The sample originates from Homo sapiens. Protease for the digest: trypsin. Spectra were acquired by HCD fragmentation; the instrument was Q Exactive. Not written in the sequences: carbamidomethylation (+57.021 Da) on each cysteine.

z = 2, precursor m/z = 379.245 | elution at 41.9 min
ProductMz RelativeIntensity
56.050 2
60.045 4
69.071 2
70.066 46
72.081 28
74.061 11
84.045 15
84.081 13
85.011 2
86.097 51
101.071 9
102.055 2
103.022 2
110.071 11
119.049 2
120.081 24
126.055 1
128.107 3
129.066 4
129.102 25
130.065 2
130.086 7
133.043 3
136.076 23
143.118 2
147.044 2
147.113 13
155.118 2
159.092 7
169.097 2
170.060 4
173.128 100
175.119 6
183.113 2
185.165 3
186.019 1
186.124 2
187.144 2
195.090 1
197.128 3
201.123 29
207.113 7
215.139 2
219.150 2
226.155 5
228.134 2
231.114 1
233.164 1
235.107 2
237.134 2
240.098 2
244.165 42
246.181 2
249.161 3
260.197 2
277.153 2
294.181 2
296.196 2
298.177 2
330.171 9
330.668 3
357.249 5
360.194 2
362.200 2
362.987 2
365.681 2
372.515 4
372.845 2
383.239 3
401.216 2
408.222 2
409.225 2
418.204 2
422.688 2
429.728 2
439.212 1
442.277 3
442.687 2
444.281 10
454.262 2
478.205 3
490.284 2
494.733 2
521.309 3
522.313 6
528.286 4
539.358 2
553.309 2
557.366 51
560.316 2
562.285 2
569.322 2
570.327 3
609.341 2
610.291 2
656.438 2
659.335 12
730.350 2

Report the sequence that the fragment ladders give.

The precursor appears at m/z 379.245 with charge 2+; its neutral mass is 756.475 Da.

y fragments, read from the C-terminus, starting with one water and one proton (19.018):
y1 147.113: +128.095 = K
y2 244.165: +97.052 = P
y3 357.249: +113.084 = L/I
y4 444.281: +87.032 = S
y5 557.366: +113.085 = L/I
y6 656.438: +99.072 = V
Delta (MH+ - last y): 101.04 = T

The peptide matched here is TVISLPK; its mass is calculated as 756.475 Da. The steps do not tell L from I, so the letters chosen there are not shown by the ladders.

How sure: 99%
Annotated peaks:
- y1, 147.113
- y2, 244.165
- y3, 357.249
- y4, 444.281
- y5, 557.366
- y6, 656.438
- b2, 201.123
- y1-H2O, 129.102
- y1-NH3, 130.086
- y2-H2O, 226.155
- y5-H2O, 539.358
- b2-H2O, 183.113
- b3-H2O, 296.196
- a1, 74.061
- a2, 173.128
- int(SLP), 298.177
- immonium S, 60.045
- immonium P, 70.066
- immonium V, 72.081
- immonium K-NH3, 84.081
- immonium L/I, 86.097